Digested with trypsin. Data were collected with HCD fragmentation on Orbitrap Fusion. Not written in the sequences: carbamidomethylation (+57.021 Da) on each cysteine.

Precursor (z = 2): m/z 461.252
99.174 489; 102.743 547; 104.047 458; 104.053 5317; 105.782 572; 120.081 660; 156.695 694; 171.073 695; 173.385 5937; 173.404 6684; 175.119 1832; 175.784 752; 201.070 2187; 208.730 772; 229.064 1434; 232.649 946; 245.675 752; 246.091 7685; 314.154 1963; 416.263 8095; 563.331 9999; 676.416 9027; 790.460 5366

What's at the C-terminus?
Arginine (R).

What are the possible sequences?
1. MNLFGALR (confidence 0.99)

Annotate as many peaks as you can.
y1 at 175.119; y4 at 416.263; y5 at 563.331; y6 at 676.416; y7 at 790.460; b2 at 246.091; b2-NH3 at 229.064; M immonium at 104.053; F immonium at 120.081

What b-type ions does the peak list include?
b2.

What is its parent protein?
Putative oxidoreductase (FEAC_05060, A0A0D8FWX2), residues 338 to 345.